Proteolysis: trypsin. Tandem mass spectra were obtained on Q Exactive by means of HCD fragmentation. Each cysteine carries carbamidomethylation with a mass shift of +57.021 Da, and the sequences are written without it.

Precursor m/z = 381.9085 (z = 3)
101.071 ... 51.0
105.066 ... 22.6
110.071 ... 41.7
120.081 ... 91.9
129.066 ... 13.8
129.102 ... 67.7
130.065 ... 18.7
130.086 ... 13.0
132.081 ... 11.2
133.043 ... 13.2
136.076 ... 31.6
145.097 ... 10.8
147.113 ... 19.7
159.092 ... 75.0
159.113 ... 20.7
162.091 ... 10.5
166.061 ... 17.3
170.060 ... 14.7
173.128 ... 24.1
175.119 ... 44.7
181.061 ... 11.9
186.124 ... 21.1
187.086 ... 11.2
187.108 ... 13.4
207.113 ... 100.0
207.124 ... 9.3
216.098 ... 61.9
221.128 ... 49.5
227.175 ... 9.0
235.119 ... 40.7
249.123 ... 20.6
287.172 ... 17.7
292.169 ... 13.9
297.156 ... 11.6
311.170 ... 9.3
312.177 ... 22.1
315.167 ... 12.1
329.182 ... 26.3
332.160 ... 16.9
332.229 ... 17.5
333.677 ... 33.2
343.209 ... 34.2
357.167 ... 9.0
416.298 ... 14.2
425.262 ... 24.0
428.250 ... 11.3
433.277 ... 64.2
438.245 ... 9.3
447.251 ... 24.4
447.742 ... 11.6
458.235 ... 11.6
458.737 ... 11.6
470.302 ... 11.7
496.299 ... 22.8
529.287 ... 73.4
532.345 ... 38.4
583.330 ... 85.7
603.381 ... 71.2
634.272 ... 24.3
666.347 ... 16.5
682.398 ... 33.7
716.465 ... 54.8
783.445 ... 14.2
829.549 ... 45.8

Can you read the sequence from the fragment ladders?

The precursor at m/z 381.9085 with charge 3+ has a neutral mass of 1142.704 Da.

In the y series, reading runs from the C-terminus and begins at water plus a proton (19.018):
y1 147.113: +128.095 = K
y3 332.229: +185.116 = a gap that could be G + K
y4 433.277: +101.048 = T
y5 532.345: +99.068 = V
y6 603.381: +71.036 = A
y7 716.465: +113.084 = L/I
y8 829.549: +113.084 = L/I
Beyond the last y ion, up to the whole peptide (MH+): 314.16 = a gap that could be K + W

Reading from the N-terminal end, the b series starts at a proton (1.007):
b2 187.108: +186.101 = a gap that could be S + V
b3 315.167: +128.059 = Q
b4 428.250: +113.083 = L/I

Partial sequence: <gap 186.101>QLLAVT<gap 185.116>K. Any L could be I.

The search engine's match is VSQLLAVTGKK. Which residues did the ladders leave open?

186.101 Da is VS, whose residues add up to 186.100.
185.116 Da is GK, whose residues add up to 185.116.
Its calculated mass is 1142.702 Da, and the precursor gives 1142.704.

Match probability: 0.99
Fragment ions:
- 603.381: y6
- 129.102: y1-H2O
- 433.277: y4
- 716.465: y7
- 101.071: immonium Q
- 829.549: y8
- 532.345: y5
- 329.182: internal SQL
- 159.113: a2
- 147.113: y1
- 287.172: a3
- 332.229: y3
- 187.108: b2
- 130.086: y1-NH3
- 315.167: b3
- 470.302: y9-H2O++
- 297.156: b3-H2O
- 428.250: b4
- 311.170: internal SQL-H2O